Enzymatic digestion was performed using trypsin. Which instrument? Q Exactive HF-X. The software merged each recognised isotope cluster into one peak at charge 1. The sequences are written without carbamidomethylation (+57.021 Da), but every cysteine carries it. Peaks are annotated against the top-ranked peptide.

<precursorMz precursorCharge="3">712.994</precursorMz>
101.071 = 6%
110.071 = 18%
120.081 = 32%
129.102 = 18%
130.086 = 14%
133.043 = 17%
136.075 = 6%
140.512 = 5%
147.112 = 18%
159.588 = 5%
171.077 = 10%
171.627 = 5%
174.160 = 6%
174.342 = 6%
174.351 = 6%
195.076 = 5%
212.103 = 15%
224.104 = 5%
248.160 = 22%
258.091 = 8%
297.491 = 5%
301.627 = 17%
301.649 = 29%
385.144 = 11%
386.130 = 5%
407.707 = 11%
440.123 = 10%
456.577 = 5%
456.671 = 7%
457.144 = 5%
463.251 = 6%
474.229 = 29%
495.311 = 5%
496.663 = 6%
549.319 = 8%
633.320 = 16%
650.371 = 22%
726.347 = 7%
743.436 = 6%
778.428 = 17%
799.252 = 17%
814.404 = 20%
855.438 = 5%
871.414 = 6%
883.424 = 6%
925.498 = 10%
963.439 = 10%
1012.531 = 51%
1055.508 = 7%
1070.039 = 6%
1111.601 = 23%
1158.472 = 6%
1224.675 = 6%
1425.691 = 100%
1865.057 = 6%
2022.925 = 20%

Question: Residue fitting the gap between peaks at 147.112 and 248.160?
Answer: The step is 101.048; threonine (T) has residue mass 101.048 and matches it.

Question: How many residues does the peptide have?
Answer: It contains 18 residues.

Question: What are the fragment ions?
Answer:
147.112  y1 +K
248.160  y2 +T
549.319  y5 +STI
650.371  y6 +T
778.428  y7 +Q
925.498  y8 +F
463.251  y8²⁺
1012.531  y9 +S
1111.601  y10 +V
1224.675  y11 +L
883.424  y15²⁺
963.439  y16²⁺ +C
2022.925  y17 +P
212.103  b2 +NP
457.144  b7²⁺
129.102  y1-H2O
130.086  y1-NH3
195.076  b2-NH3
258.091  PC internal
799.252  PCDCEH internal
101.071  immonium Q
110.071  immonium H
120.081  immonium F
133.043  immonium C(cam)

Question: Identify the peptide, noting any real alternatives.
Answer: NPCDCEHLVSFQTSTITK 0.99

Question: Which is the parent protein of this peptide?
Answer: Matrilin-4 isoform X1 (matn4.S, A0A8J0TYU0), residues 742 to 759 (other genes whose proteins hold it: 3).

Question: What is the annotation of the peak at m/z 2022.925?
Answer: It is y17 at m/z 2022.925: the last 17 residues (PCDCEHLVSFQTSTITK), charge 1+.